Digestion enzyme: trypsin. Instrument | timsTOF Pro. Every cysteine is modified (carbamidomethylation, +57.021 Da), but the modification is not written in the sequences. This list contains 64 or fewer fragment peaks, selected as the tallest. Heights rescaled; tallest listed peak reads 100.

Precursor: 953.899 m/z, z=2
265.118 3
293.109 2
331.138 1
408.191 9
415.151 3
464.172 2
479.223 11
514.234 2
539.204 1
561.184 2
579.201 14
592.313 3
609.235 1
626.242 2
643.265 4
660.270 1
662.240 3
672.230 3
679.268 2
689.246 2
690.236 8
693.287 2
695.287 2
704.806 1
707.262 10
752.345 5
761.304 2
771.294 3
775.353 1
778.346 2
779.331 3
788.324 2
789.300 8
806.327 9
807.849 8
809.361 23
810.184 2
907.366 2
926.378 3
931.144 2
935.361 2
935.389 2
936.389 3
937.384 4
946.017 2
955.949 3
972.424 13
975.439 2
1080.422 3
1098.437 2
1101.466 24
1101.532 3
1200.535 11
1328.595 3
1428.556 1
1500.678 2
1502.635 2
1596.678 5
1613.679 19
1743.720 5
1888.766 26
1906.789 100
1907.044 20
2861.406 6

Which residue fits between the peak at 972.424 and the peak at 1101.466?
gap=129.042; residue=glutamate (E); residue mass=129.043

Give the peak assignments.
265.118 = a2+; 293.109 = b2+; 408.191 = y3+; 464.172 = b4+; 479.223 = y4+; 561.184 = b5-H2O+; 579.201 = b5+; 592.313 = y5+; 679.268 = a6+; 689.246 = b6-H2O+; 690.236 = b6-NH3+; 707.262 = b6+; 752.345 = y6+; 788.324 = b7-H2O+; 789.300 = b7-NH3+; 806.327 = b7+; 807.849 = y14++; 809.361 = y7+; 935.361 = b8+; 972.424 = y8+; 1080.422 = b9-H2O+; 1098.437 = b9+; 1101.466 = y9+; 1200.535 = y10+; 1328.595 = y11+; 1428.556 = b12+; 1596.678 = y14-H2O+; 1743.720 = y15+; 1906.789 = parent+

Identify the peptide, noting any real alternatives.
YENGDQVEYGCLATCK [0.99]

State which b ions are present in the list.
b2, b4, b5, b6, b7, b8, b9 and b12.

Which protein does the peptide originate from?
Sushi domain-containing protein (A0A8L0DML1, Oncorhynchus mykiss), residues 60 to 75 (shared; other genes: 4).

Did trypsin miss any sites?
No missed cleavages.